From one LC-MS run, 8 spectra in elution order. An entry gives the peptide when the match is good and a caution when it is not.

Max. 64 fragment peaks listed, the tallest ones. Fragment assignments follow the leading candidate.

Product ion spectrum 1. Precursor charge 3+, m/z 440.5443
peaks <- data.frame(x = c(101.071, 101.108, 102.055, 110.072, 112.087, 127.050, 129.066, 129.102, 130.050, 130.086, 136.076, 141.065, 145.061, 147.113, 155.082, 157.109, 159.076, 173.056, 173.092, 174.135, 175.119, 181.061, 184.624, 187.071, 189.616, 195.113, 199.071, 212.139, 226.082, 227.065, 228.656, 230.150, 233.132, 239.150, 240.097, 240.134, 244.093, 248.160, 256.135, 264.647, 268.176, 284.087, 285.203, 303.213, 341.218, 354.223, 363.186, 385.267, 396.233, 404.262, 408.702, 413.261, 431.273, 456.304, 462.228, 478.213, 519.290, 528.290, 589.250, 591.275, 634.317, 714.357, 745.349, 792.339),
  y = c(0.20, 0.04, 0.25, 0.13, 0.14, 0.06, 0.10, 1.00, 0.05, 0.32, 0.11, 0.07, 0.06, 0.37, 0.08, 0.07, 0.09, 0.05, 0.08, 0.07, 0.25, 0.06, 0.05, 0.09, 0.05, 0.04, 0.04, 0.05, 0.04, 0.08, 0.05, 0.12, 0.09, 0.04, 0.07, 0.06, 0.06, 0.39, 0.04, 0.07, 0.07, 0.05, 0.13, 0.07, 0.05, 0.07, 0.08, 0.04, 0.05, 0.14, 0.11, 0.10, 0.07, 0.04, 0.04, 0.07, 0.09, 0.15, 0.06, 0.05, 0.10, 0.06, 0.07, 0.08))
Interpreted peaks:
* 101.071 = imm Q
* 101.108 = imm K
* 102.055 = imm E
* 112.087 = imm R-NH3
* 129.102 = y1-H2O
* 130.086 = y1-NH3
* 147.113 = y1
* 173.092 = y3-H2O^2
* 230.150 = y2-H2O
* 248.160 = y2
* 256.135 = b4-NH3^2
* 264.647 = b4^2
* 268.176 = b2-NH3
* 285.203 = b2
* 363.186 = y3
* 385.267 = a3
* 396.233 = b3-NH3
* 413.261 = b3
* 478.213 = y4
* 528.290 = b4
* 589.250 = y5-NH3
* 714.357 = b6
* 792.339 = y7
What it could be:
1. RKQN[Deamidated]GEQDDTK, 0.99
Theoretical neutral mass: 1318.6113 Da

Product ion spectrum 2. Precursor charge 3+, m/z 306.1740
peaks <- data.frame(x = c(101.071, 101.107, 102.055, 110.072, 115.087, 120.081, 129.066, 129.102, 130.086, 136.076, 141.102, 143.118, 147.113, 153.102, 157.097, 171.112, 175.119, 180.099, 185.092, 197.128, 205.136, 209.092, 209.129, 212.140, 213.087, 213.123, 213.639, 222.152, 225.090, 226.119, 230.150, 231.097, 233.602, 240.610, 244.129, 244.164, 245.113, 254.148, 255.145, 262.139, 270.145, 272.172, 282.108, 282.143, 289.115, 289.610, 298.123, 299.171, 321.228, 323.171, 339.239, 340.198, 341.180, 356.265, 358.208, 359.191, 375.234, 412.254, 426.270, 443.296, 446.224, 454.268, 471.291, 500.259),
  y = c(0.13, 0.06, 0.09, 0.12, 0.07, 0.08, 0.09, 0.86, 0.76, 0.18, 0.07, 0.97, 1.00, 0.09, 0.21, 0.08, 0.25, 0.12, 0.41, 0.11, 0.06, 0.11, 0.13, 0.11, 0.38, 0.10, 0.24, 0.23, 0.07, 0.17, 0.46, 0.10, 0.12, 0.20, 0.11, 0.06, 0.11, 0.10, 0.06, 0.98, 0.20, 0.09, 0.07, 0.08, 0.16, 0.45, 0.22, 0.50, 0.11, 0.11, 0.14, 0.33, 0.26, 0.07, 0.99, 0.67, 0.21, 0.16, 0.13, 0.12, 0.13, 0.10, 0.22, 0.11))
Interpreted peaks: none
What it could be: not identified

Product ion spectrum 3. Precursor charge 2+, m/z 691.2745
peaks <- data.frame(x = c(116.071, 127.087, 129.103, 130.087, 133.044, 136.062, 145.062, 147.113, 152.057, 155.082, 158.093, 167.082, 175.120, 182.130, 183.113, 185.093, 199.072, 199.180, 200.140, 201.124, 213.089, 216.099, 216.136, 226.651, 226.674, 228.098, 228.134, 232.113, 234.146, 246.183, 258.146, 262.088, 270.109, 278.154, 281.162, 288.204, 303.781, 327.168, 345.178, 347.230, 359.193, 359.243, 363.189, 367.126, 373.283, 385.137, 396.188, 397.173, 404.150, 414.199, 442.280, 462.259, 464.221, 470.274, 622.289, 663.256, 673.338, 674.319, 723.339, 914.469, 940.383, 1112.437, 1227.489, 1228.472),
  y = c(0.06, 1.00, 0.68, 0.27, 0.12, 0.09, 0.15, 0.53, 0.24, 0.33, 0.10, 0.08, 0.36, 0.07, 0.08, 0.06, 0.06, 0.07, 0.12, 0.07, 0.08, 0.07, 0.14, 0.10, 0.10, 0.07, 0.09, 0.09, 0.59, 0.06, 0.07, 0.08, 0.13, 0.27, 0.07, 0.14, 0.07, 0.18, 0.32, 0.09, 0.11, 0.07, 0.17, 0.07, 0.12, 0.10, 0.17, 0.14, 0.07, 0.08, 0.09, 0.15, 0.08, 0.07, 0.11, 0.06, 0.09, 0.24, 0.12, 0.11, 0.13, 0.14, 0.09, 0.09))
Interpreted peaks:
* 127.087 = a2
* 129.103 = y1-H2O
* 130.087 = y1-NH3
* 133.044 = imm C(cam)
* 147.113 = y1
* 155.082 = b2
* 185.093 = int(PN[Deamidated]-CO)
* 213.089 = int(PN[Deamidated])
* 216.136 = y2-H2O
* 234.146 = y2
* 262.088 = int(C[Carbamidomethyl]T)
* 270.109 = b3
* 345.178 = y3-H2O
* 363.189 = y3
* 385.137 = int(PN[Deamidated]GD)
* 462.259 = y4
* 622.289 = y5
* 723.339 = y6
* 940.383 = y8
* 1112.437 = y10
What it could be:
1. GPN[Deamidated]GDGC[Carbamidomethyl]TC[Carbamidomethyl]VESK, 0.90
Theoretical neutral mass: 1380.5286 Da

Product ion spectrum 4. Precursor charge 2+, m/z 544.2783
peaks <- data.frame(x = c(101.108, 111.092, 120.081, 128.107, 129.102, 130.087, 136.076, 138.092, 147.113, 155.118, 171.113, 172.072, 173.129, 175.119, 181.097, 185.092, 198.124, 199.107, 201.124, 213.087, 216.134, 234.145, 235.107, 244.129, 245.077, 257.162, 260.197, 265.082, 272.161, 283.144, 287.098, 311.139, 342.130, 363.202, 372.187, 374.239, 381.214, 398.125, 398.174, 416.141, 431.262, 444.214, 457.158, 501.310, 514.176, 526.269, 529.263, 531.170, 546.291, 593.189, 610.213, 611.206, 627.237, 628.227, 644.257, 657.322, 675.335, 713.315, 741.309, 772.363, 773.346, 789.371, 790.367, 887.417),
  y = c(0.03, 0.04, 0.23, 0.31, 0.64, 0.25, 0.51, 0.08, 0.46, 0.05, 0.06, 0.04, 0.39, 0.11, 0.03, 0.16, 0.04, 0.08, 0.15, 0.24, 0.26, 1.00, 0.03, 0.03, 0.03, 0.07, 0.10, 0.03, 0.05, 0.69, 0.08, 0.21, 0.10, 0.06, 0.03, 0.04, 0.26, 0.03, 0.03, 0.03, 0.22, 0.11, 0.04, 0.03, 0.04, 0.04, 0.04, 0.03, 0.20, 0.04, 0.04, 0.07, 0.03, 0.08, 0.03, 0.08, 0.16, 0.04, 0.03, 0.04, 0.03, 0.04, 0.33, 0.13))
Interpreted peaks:
* 101.108 = imm K
* 129.102 = y1-H2O
* 130.087 = y1-NH3
* 147.113 = y1
* 173.129 = a2
* 201.124 = b2
* 260.197 = y2
* 287.098 = int(N[Deamidated]GN)
* 342.130 = int(PDE)
* 374.239 = y3
* 416.141 = int(EN[Deamidated]GN)
* 431.262 = y4
* 444.214 = y8^2
* 457.158 = int(PDEN[Deamidated])
* 514.176 = int(PDEN[Deamidated]G)
* 529.263 = y5-NH3
* 546.291 = y5
* 628.227 = int(PDEN[Deamidated]GN)
* 657.322 = y6-H2O
* 675.335 = y6
* 773.346 = y7-NH3
* 790.367 = y7
* 887.417 = y8
What it could be:
1. VTPDEN[Deamidated]GNIK, 0.90
Theoretical neutral mass: 1086.5193 Da

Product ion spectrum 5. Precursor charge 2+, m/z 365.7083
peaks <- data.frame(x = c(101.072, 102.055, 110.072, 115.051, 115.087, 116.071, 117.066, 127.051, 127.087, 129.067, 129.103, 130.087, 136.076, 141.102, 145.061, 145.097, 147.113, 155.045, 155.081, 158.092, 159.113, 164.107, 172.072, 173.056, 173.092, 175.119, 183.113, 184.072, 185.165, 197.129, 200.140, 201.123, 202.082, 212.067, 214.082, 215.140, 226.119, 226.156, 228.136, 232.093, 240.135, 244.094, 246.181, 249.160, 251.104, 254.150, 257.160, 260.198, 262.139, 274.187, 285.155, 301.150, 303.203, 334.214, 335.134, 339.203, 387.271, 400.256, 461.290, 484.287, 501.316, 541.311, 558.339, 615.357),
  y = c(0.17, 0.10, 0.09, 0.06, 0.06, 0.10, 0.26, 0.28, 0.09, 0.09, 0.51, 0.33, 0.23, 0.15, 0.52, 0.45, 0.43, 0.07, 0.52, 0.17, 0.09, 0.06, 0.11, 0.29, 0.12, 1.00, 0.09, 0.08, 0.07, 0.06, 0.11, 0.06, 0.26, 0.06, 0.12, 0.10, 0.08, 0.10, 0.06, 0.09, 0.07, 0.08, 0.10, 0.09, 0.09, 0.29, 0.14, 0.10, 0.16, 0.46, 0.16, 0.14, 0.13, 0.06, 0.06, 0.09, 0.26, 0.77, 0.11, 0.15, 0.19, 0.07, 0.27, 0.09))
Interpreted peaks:
* 155.045 = b2-NH3
* 158.092 = y1-NH3
* 172.072 = b2
* 175.119 = y1
* 212.067 = b3-NH3
* 257.160 = y2-NH3
* 274.187 = y2
* 285.155 = int(GNL)
* 387.271 = y3
* 484.287 = y4-NH3
* 501.316 = y4
* 541.311 = y5-NH3
* 558.339 = y5
* 615.357 = y6
What it could be:
1. NGGNLVR isolated at M+1, 0.90
Theoretical neutral mass: 728.3929 Da

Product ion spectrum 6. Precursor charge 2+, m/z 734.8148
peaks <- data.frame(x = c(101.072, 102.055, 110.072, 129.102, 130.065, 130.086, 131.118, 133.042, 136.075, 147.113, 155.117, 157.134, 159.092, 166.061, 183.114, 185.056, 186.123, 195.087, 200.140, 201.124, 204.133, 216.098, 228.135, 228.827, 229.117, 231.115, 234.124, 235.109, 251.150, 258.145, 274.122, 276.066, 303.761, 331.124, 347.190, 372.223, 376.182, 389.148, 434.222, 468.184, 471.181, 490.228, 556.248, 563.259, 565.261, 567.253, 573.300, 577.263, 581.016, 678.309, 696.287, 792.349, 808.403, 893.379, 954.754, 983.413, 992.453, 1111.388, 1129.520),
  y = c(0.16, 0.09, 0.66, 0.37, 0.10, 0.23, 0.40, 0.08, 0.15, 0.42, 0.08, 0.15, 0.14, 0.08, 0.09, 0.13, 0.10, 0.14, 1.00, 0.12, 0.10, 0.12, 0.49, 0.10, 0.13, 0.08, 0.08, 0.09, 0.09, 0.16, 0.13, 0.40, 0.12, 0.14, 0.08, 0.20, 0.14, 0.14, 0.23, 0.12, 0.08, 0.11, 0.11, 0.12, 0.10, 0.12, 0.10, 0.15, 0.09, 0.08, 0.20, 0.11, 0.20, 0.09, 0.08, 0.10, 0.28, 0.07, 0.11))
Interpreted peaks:
* 129.102 = y1-H2O
* 130.086 = y1-NH3
* 133.042 = imm C(cam)
* 147.113 = y1
* 159.092 = imm W
* 274.122 = b2
* 376.182 = y3
* 389.148 = b3
* 490.228 = y4
* 577.263 = y5
* 678.309 = y6
* 792.349 = y7
* 893.379 = y8
What it could be:
1. IC[Carbamidomethyl]DWTNTSNNDK isolated at M+1, 0.99
Theoretical neutral mass: 1466.6096 Da

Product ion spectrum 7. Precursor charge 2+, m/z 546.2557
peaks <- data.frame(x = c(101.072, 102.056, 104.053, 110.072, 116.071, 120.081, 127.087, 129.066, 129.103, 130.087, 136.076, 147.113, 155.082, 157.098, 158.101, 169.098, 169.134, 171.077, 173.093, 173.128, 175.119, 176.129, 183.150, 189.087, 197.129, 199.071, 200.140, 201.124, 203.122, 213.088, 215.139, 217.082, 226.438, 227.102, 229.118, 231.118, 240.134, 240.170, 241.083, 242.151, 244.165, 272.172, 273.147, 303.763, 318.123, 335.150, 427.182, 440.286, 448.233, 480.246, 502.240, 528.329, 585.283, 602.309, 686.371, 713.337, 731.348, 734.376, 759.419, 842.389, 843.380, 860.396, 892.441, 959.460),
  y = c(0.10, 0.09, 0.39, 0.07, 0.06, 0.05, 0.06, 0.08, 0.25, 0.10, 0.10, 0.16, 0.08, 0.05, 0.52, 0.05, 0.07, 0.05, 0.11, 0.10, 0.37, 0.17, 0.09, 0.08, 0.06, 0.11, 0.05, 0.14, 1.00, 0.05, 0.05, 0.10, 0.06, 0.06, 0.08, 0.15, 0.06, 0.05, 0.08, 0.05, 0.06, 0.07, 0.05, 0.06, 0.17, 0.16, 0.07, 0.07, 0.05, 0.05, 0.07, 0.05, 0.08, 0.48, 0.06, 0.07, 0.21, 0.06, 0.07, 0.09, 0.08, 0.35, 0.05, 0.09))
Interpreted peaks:
* 102.056 = imm E
* 104.053 = imm M
* 127.087 = int(GP-CO)
* 155.082 = int(GP)
* 175.119 = y1
* 201.124 = int(VE-CO)
* 203.122 = a2
* 229.118 = int(VE)
* 231.118 = b2
* 273.147 = y4^2
* 318.123 = y2-NH3
* 335.150 = y2
* 448.233 = y3
* 585.283 = y5-NH3
* 602.309 = y5
* 713.337 = y6-H2O
* 731.348 = y6
* 842.389 = y7-H2O
* 860.396 = y7
* 959.460 = y8
What it could be:
1. MVEEGPIC[Carbamidomethyl]R isolated at M+1, 0.99
Theoretical neutral mass: 1089.4947 Da

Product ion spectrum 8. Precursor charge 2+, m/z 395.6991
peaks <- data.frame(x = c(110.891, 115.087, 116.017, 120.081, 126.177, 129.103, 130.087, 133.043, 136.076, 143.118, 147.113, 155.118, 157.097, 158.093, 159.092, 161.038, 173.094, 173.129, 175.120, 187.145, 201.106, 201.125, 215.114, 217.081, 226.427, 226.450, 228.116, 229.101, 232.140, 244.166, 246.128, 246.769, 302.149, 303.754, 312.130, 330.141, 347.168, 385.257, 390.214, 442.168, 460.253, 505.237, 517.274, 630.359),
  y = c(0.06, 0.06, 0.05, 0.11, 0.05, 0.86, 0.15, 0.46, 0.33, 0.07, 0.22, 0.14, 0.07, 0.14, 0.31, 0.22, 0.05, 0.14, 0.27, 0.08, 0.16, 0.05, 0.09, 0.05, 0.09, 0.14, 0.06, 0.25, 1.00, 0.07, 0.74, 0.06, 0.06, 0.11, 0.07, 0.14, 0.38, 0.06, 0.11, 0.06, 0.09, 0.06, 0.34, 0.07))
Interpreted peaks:
* 133.043 = a1
* 158.093 = y1-NH3
* 175.120 = y1
* 215.114 = y2-NH3
* 232.140 = y2
* 246.128 = a2
* 330.141 = y3-NH3
* 347.168 = y3
* 460.253 = y4
* 517.274 = y5
* 630.359 = y6
What it could be:
1. C[Carbamidomethyl]LGLN[Deamidated]GR, 0.99
Theoretical neutral mass: 789.3803 Da

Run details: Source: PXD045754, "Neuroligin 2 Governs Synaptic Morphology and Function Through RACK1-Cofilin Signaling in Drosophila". Derived from Drosophila melanogaster. The study asks how Drosophila Neuroligin 2 (DNlg2) controls F-actin assembly at the neuromuscular junction. Mass spectrometry was used to find DNlg2-interacting proteins. One experiment used GFP-Trap pull-down of EGFP-tagged DNlg2 against a GFP-only control. The other used GST pull-downs of the extracellular and intracellular DNlg2 fragments incubated with adult fly head lysate. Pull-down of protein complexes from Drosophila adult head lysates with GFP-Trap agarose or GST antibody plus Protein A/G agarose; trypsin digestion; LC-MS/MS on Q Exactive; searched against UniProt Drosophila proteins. Sample details: extract: affinity pull-down. The proteins had been digested by trypsin. Which instrument and fragmentation? Q Exactive and HCD.